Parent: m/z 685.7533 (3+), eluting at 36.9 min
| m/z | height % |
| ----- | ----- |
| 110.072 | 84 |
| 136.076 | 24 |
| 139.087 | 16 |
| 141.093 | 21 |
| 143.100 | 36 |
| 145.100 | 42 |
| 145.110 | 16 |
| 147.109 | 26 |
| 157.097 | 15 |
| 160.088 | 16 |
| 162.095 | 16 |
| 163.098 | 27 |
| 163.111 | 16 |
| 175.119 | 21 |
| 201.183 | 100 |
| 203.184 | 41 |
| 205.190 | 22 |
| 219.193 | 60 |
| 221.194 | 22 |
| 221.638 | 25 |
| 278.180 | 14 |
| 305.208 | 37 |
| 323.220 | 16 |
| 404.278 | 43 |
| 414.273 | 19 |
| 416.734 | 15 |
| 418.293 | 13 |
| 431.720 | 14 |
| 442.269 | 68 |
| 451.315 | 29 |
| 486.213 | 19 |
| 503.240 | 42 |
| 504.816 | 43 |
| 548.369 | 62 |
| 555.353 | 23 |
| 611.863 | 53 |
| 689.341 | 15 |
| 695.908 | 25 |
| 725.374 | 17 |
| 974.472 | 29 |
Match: (itraq8)-VK(itraq8)GDVDVSVPK(itraq8)
Conf.: near certain, 99%
Runners-up: nothing close
Calculated mass: 2054.2504 Da | Mass error: -6.0 ppm | Explained intensity: 24% | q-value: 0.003 | Taxon: Homo sapiens
Fragment annotation:
y2	548.369
b6²⁺	611.863
b4²⁺	504.816
b1	404.278
intact tag	305.208
y1	451.315
b8-H2O²⁺	695.908

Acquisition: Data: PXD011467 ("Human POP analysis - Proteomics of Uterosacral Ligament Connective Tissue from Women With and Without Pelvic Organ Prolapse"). Sample from Homo sapiens. Proteolytic enzyme: trypsin. Mass spectrometer used: Q Exactive.